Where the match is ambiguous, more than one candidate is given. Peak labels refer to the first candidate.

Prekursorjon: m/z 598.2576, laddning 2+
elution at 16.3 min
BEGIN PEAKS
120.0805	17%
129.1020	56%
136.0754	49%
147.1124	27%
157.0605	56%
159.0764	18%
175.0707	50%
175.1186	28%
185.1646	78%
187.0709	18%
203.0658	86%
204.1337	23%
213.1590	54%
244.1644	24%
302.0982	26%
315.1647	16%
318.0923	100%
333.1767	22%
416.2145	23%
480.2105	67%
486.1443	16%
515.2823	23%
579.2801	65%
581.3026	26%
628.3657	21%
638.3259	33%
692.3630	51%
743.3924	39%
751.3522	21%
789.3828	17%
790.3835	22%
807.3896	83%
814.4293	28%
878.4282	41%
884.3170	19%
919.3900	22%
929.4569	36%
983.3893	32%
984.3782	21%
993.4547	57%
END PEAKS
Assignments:
y1+ +K	147.1124
y2+ +G	204.1337
y3+ +E	333.1767
y4+ +M(+15.99)	480.2105
y5+ +V	579.2801
y6+ +L	692.3630
y7+ +D	807.3896
y8+ +A	878.4282
y9+ +D	993.4547
b2+ +SD	203.0658
b3+ +D	318.0923
y1-H2O+	129.1020
y3-H2O+	315.1647
y4-CH4SO+	416.2145
y5-CH4SO+	515.2823
y6-CH4SO+	628.3657
y7-CH4SO+	743.3924
y7-H2O+	789.3828
y8-CH4SO+	814.4293
y9-CH4SO+	929.4569
b5-H2O+	486.1443
a2+	175.0707
DA-CO internal	159.0764
LV-CO internal	185.1646
DA internal	187.0709
LV internal	213.1590
DDA internal	302.0982
Likeliest peptide: SDDADLVM(+15.99)EGK
Match confidence: 0.90
Close rivals: none found
Mods: oxidation on M8
Calculated mass: 1194.5074 Da
Error: -5.7 ppm
Explained intensity: 76%
Bond coverage: 9 of 10
Source protein: Villin-1 (VIL1, A0A2B4RWT9)
Order taken from the database: S1-D2

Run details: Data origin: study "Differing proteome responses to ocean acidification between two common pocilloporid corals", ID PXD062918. Sample: Stylophora pistillata. The study asks how two pocilloporid corals, Stylophora pistillata and Pocillopora damicornis, adjust their proteomes to ocean acidification. Colonies were kept for about two months in seawater at control (~480 ppm), moderate (~940 ppm) or high (~2800 ppm) pCO2, and whole-body tissue was analysed by label-free quantitative proteomics with three or more replicates per species and treatment. Tissue lysed in 5% SDS buffer with grinding and sonication, reduced (DTT), alkylated (IAA), ethanol-precipitated, digested with trypsin, C18 SPE desalted; label-free LC-MS/MS on Q Exactive HF (P. damicornis) and Orbitrap Fusion Lumos. Sample conditions: material: whole body tissue; treatment: seawater pCO2 ~940 ppm; time: 62 days; medium: seawater at 28 C; method: Q Exactive HF, label-free. Protein digestion was performed with trypsin. The spectra were recorded with HCD fragmentation.